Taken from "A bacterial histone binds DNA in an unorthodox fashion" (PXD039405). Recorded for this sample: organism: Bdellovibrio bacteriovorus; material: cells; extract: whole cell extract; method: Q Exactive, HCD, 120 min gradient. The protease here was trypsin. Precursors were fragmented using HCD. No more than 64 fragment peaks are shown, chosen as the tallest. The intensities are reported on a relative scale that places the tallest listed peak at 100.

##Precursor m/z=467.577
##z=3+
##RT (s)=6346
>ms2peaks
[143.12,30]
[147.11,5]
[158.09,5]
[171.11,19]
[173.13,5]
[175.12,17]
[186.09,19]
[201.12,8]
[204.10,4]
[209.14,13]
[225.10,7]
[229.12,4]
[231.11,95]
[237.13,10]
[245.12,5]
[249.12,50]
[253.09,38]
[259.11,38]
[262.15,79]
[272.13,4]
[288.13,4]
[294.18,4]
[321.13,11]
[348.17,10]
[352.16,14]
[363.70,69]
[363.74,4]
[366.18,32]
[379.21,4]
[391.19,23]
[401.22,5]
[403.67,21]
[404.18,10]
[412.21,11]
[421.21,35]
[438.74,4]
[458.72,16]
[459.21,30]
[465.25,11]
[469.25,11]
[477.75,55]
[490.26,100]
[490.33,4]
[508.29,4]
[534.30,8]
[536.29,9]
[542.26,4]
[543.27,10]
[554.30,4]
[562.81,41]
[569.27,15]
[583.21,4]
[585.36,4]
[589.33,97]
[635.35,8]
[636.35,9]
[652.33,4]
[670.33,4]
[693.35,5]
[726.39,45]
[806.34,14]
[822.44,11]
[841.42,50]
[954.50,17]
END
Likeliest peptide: EFGLLDHVVESR
Conf.: medium
Not ruled out: EFGLIDHVVESR (very low)
Peak assignments (first sequence): [(143.12, "internal GL-CO"), (158.09, "y1-NH3"), (171.11, "internal GL"), (175.12, "y1"), (201.12, "internal LD-CO"), (209.14, "internal HV-CO"), (225.10, "internal DH-CO"), (229.12, "internal LD"), (237.13, "internal HV"), (245.12, "y2-NH3"), (249.12, "a2"), (253.09, "internal DH"), (259.11, "b2-H2O"), (262.15, "y2"), (352.16, "internal DHV"), (363.70, "y6++"), (366.18, "internal LDH"), (391.19, "y3"), (412.21, "y7-H2O++"), (421.21, "y7++"), (465.25, "internal LDHV"), (477.75, "y8++"), (490.26, "y4"), (534.30, "y9++"), (562.81, "y10++"), (589.33, "y5"), (726.39, "y6"), (841.42, "y7"), (954.50, "y8")]